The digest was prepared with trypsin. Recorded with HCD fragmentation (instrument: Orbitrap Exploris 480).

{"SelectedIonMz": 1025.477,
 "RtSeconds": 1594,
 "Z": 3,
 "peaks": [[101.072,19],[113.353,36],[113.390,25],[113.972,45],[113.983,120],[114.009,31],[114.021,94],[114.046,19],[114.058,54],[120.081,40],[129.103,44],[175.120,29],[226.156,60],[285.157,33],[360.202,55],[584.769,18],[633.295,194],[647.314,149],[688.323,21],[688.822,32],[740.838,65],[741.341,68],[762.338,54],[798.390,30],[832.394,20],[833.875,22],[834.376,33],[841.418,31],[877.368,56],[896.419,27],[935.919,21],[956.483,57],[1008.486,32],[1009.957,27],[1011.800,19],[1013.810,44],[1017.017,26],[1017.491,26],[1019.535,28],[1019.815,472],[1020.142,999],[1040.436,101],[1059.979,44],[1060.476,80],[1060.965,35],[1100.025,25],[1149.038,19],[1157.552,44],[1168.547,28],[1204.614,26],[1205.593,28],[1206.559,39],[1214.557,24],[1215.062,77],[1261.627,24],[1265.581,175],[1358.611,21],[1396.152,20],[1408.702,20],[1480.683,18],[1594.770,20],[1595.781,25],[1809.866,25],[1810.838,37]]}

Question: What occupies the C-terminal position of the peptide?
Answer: R (arginine).

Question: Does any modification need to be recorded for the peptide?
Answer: Yes, report deamidation on N22.

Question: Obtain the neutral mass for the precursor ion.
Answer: It is 3073.409 Da, since (m/z − 1.00728) × 3 gives that value.

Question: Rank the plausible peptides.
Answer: QGVEASRLDTFGFGESQPKYDN[Deamidated]GTEQGR
Confidence in the match: very high, 99%

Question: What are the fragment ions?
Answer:
175.120  y1 +R
360.202  y3 +QG
647.314  y6 +GTE
762.338  y7 +N[Deamidated]
877.368  y8 +D
1040.436  y9 +Y
1168.547  y10 +K
584.769  y10++
1265.581  y11 +P
633.295  y11++
1480.683  y13 +SQ
740.838  y13++
833.875  y15++ +GE
935.919  y17++ +GF
1059.979  y19++ +TF
285.157  b3 +QGV
956.483  b9
1204.614  b11 +TF
1261.627  b12 +G
1408.702  b13 +F
1594.770  b15 +GE
1809.866  b17 +SQ
1214.557  b22++
688.323  y12-H2O++
688.822  y12-NH3++
832.394  b16-H2O++
896.419  b17-H2O++
101.072  a1
1019.815  parent-NH3+++
226.156  int(PK)
120.081  F immonium
741.341  y13++ isotope
834.376  y15++ isotope
1020.142  parent-NH3+++ isotope
1060.476  y19++ isotope
1595.781  b15 isotope